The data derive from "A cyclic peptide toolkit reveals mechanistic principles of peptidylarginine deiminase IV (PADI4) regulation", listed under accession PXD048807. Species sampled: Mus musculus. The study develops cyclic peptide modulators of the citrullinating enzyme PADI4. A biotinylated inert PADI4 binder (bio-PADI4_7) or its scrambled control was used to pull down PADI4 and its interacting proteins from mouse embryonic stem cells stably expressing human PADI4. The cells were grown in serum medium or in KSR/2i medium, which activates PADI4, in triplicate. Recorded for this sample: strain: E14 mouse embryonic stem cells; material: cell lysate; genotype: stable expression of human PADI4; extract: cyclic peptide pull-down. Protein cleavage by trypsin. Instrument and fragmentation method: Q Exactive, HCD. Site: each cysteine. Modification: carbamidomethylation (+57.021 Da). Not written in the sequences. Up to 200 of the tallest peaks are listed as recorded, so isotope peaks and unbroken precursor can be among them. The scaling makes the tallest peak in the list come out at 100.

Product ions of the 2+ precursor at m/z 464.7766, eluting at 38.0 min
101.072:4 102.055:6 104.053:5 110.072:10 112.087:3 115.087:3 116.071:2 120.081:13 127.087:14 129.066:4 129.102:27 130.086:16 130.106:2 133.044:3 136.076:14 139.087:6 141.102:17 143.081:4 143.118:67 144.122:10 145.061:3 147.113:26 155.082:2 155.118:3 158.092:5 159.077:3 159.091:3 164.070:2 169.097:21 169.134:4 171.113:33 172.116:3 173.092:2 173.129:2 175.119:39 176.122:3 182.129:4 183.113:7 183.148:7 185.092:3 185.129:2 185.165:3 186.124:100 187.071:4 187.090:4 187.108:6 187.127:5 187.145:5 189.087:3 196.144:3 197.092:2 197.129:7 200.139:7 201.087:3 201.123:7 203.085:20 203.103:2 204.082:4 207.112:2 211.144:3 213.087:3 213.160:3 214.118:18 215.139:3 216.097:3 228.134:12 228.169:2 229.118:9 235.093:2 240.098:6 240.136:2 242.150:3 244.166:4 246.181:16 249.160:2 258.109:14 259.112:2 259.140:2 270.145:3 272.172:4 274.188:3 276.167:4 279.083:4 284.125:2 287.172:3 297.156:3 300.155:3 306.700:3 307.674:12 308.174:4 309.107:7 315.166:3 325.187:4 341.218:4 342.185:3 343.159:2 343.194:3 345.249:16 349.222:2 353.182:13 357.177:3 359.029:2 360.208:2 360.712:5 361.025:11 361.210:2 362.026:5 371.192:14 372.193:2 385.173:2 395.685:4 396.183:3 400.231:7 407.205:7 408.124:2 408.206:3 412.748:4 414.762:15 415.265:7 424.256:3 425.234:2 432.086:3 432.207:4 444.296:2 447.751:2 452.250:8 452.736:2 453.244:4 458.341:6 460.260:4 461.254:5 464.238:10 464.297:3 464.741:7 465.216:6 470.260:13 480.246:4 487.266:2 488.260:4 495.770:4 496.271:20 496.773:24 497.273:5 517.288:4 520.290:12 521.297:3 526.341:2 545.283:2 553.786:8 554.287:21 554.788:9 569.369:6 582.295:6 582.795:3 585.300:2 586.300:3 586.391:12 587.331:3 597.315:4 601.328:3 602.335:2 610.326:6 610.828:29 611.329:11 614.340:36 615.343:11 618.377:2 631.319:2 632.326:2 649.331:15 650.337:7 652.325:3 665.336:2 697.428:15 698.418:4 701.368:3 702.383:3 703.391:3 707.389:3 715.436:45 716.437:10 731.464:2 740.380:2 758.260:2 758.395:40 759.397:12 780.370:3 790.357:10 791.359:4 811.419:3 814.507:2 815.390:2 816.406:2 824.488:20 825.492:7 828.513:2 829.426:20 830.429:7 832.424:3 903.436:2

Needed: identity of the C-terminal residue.
Lysine [K].

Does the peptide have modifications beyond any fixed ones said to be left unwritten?
None.

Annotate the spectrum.
Imm-Q 101.072, Imm-E 102.055, y1-H2O 129.102, y1-NH3 130.086, y1-H2O M+1 130.106, y1 147.113, a2 186.124, b2-NH3 197.092, b2 214.118, y2-H2O 228.169, y2 246.181, a3 315.166, QIV internal 341.218, b3 343.159, y3 345.249, EQI-H2O internal 353.182, VEQ internal 357.177, EQI internal 371.192, EQI internal M+1 372.193, VEQI internal 470.260, y5-NH3 569.369, y5 586.391, y6-H2O 697.428, y6 715.436, y6 M+1 716.437, y7 814.507

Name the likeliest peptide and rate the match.
NVEQIVVK
Probability: 99%
Apparently also in the isolation window: M(+15.99)MEIMTR [z=2] - y1 175.119, y2 276.167, b2 279.083, y3 407.205, b3 408.124, y4 520.290, y5 649.331, y6 780.370